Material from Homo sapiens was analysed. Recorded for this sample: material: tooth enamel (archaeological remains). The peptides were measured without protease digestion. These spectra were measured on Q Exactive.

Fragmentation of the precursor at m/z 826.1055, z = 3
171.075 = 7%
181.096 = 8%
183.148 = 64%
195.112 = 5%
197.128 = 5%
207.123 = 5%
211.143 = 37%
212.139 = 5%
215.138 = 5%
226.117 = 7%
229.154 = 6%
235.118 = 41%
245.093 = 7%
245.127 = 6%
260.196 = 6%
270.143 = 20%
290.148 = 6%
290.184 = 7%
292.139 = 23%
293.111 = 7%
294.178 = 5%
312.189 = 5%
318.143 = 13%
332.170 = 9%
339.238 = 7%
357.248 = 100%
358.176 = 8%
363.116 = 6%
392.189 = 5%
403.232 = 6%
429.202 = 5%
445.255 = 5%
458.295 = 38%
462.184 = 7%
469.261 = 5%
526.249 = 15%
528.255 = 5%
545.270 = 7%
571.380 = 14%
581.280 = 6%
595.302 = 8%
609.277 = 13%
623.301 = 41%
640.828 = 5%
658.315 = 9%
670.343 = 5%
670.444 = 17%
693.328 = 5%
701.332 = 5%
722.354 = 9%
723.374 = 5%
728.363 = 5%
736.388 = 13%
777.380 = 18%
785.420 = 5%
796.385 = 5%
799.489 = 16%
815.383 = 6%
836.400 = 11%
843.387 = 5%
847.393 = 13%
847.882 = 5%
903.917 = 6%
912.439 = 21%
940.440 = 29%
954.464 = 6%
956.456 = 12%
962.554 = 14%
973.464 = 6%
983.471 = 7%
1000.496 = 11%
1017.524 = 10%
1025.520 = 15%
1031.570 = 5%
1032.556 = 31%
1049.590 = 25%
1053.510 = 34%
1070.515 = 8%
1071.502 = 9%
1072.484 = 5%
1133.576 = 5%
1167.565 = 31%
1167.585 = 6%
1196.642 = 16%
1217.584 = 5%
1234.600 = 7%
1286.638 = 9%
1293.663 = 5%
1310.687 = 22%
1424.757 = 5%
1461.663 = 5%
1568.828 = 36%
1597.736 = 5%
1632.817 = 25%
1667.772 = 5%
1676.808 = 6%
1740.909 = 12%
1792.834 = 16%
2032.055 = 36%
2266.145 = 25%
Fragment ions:
mz,ion
260.196,y2
357.248,y3
458.295,y4
571.380,y5
670.444,y6
799.489,y7
962.554,y8
1049.590,y9
1196.642,y10
1310.687,y11
1740.909,y15
2032.055,y18
2266.145,y20
1133.576,y20++
211.143,b2
445.255,b4
736.388,b7
1053.510,b10
640.828,b12++
903.917,b16++
339.238,y3-H2O
1031.570,y9-H2O
1032.556,y9-NH3
1293.663,y11-NH3
1568.828,y13-H2O
785.420,y13-NH3++
290.184,b3-H2O
183.148,a2
1025.520,a10
195.112,internal-PP
197.128,internal-LT-H2O
207.123,internal-PH-CO
215.138,internal-LT
235.118,internal-PH
292.139,internal-HPG
293.111,internal-YE
294.178,internal-LTP-H2O
312.189,internal-LTP
318.143,internal-PGY
332.170,internal-PPH
526.249,internal-PHPGH
545.270,internal-PGYIN
609.277,internal-PGHPGY
623.301,internal-PPHPGH
Putative IDs:
#1 LPPHPGHPGYINFSYEVLTPLK, probability 99%
Calculated monoisotopic mass: 2475.2951 Da | Mass error: -0.2 ppm | Source protein: Amelogenin, X isoform (AMELX, Q99217) | Residues: 19-40 | Protein's organism: Homo sapiens | Order taken from the database: L1-P2, P3-H4, P5-H7, P8-Y10, L21-K22